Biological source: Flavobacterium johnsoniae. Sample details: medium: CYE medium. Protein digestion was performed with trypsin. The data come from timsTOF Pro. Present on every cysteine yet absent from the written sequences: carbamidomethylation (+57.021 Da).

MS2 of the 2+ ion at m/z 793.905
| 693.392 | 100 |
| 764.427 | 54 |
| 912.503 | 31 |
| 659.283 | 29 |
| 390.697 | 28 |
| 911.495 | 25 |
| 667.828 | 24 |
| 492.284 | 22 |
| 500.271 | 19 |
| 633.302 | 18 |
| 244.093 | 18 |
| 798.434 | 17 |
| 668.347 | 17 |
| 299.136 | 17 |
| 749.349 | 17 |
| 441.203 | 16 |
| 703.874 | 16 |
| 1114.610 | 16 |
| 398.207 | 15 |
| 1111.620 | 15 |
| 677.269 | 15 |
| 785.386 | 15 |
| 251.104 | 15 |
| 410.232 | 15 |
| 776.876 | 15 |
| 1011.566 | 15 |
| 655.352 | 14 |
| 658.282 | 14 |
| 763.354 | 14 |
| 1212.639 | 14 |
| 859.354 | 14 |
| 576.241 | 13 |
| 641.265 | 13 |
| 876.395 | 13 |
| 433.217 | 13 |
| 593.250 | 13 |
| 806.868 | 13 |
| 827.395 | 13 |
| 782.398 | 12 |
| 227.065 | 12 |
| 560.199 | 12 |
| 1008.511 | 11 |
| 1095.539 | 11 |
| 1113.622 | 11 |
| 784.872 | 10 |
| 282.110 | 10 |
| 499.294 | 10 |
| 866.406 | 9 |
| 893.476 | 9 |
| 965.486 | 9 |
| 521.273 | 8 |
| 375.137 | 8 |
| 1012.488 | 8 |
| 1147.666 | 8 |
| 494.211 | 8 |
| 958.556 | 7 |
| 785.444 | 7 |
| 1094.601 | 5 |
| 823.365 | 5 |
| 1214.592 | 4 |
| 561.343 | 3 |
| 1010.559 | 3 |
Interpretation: NEMTTVFAPPAPSPK [90%]
Mods: none | Formula: C71H111N17O22S | Bonds covered: 8 of 14 | Neutral mass: 1585.795 Da | Stretches of unproven order: N1-E2, A11-K15
What each peak is: [(227.065, "b2-NH3"), (244.093, "b2"), (375.137, "b3"), (410.232, "y4-H2O"), (499.294, "y5"), (560.199, "b5-NH3"), (658.282, "b6-H2O"), (659.283, "b6-NH3"), (693.392, "y7"), (764.427, "y8"), (785.386, "p-NH3++"), (823.365, "b7"), (876.395, "b8-H2O"), (893.476, "y9-H2O"), (911.495, "y9"), (1010.559, "y10"), (1094.601, "y11-NH3"), (1111.620, "y11"), (1212.639, "y12")]